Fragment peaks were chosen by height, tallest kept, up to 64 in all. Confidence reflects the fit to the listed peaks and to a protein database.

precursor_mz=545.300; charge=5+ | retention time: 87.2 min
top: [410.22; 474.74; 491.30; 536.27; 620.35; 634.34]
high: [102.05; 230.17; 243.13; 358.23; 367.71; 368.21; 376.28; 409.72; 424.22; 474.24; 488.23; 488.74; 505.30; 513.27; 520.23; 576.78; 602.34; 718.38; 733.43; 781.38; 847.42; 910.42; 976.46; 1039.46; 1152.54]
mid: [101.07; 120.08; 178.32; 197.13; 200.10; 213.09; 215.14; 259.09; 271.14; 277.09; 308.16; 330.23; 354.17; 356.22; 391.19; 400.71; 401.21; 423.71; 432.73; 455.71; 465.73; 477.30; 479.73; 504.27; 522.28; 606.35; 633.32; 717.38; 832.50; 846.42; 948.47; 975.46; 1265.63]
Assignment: [TMT6plex]-QFEM[Oxidation]EELILELAAQVLEDK[TMT6plex]
Confidence in the match: 0.99
Other candidates: -
Calculated mass: 2721.4552 Da
Explained intensity: 45%
Protein match: Calsequestrin-1 (Casq1, O09165)
Protein's organism: Mus musculus
Precursor neutral mass: 2721.464 Da
Stretches of unproven order: L9-Q14
Assignments:
376.28,y(1)+
491.30,y(2)+
620.35,y(3)+
733.43,y(4)+
832.50,y(5)+
358.23,b(1)+
505.30,b(2)+
634.34,b(3)+
781.38,b(4)+
910.42,b(5)+
1039.46,b(6)+
1152.54,b(7)+
1265.63,b(8)+
602.34,y(3)-H2O+
717.38,b(4)-CH4SO+
846.42,b(5)-CH4SO+
975.46,b(6)-CH4SO+
330.23,a(1)+
477.30,a(2)+
606.35,a(3)+
271.14,int AAQ
356.22,int ELI
101.07,imm(Q)
102.05,imm(E)
120.08,imm(F)
230.17,whole tag

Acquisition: This sample is of Mus musculus origin. The peptides come from proteins digested with trypsin. Data acquired on Orbitrap Fusion Lumos.